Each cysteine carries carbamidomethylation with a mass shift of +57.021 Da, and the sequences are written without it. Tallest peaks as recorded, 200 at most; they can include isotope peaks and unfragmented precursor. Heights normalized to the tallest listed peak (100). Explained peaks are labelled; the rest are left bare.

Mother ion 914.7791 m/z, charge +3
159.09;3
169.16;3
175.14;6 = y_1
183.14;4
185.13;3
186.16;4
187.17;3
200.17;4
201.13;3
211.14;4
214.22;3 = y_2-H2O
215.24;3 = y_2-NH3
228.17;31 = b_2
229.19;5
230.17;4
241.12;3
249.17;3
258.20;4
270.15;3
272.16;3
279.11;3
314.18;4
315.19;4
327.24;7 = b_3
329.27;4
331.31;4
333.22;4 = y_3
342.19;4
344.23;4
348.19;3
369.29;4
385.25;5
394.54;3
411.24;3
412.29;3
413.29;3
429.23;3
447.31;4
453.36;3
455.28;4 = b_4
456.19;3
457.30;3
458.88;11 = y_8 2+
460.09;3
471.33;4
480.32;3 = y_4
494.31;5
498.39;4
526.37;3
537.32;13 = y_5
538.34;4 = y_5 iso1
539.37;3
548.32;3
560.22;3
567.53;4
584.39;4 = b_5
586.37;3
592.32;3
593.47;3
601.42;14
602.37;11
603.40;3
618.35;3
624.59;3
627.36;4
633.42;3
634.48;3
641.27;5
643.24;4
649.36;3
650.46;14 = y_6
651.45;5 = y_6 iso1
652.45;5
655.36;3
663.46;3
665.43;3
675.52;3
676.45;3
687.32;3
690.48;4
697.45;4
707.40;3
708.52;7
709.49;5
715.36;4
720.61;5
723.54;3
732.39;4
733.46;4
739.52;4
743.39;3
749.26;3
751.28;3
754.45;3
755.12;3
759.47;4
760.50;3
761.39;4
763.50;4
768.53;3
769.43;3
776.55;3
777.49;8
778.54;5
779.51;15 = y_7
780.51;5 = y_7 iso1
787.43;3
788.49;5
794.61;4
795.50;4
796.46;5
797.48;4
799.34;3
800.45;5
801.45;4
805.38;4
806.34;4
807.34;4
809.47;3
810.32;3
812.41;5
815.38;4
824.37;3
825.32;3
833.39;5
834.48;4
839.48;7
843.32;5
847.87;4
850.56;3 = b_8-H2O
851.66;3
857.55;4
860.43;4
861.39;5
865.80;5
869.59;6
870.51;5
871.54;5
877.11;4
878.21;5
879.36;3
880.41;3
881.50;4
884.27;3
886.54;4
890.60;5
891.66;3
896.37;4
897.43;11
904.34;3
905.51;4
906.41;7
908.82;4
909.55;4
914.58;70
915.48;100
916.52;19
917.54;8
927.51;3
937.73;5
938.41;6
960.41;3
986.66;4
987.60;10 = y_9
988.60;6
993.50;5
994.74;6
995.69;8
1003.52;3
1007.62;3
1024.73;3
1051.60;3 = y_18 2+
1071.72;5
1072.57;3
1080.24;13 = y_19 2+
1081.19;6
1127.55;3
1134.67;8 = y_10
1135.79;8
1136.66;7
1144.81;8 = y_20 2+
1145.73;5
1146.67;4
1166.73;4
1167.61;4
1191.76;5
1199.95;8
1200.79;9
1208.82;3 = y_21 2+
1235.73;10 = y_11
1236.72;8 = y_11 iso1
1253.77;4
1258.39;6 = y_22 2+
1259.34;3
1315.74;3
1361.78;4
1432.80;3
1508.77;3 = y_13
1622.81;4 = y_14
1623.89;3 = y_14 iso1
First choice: INVQEGINHDNCLTFAHELGFTGR, probability 99%
PTMs: only the fixed ones
Share of listed intensity explained: 19%
Backbone bonds with an ion: 17 of 23
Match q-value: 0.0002
Source protein: Succinate--CoA ligase [ADP-forming] subunit beta, mitochondrial (Tb10.6k15.3250, Q38AM2)
Location: 265-288
Taxon: Trypanosoma brucei

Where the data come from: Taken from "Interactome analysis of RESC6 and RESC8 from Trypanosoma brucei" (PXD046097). The sample derives from Trypanosoma brucei. Conditions of this sample: strain: procyclic form 29-13; material: mitochondrial extract; extract: streptavidin pulldown of biotinylated proteins; genotype: RESC8-TurboID, RESC14 RNAi. Digestion enzyme: trypsin. Instrument: Orbitrap Fusion Lumos (fragmentation by HCD). The fragment scans are low resolution (about ±0.5 m/z).